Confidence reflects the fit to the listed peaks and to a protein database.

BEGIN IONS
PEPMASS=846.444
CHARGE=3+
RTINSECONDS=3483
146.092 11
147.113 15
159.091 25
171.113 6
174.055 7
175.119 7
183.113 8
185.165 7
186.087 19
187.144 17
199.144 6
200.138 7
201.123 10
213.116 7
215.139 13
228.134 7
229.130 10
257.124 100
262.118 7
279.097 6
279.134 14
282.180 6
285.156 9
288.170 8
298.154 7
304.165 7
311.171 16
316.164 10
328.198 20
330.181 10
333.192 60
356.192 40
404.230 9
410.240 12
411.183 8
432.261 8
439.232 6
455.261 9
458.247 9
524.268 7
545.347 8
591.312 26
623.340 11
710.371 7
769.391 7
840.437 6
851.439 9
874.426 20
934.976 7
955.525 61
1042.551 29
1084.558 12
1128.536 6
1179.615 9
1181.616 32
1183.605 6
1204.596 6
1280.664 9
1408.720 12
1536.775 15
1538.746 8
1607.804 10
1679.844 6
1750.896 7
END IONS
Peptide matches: {"AGQVVTIW(kyn)AAGAGATHSPPTDLVWK": "85%"}
Mods: oxidation to kynurenine on W8
Calculated mass: 2536.3074 Da
Explained intensity: 66%
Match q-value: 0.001
Species: Homo sapiens
Neutral mass: 2536.310 Da
Marked peaks: b(3) (257.124), y(8) (955.525), y(2) (333.192), b(4) (356.192), y(9) (1042.551), immonium W (159.091), a(4) (328.198), internal GQ (186.087), internal TI-CO (187.144), y(15) (1536.775), y(1) (147.113), internal TI (215.139), y(13) (1408.720), internal PPTDLV (623.340), internal VT (201.123), y(16) (1607.804), y(2)-NH3 (316.164), a(3) (229.130), internal GQV (285.156), y(10) (1179.615), y(11) (1280.664), b(5) (455.261), internal VT-H2O (183.113), y(4) (545.347), y(3) (432.261), internal W(kyn)A (262.118), y(18)++ (934.976), internal QV (228.134), internal PPTDL (524.268), internal QV-CO (200.138), internal IW(kyn) (304.165), internal VV (199.144), b(18) (1679.844)

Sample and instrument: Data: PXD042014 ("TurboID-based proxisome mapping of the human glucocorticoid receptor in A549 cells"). The sample comes from Homo sapiens. The sample: strain: A549; material: cells; extract: streptavidin pull-down of biotinylated proteins. Proteins were cut into peptides with trypsin. The measurements used Q Exactive HF as the mass spectrometer and HCD for fragmentation.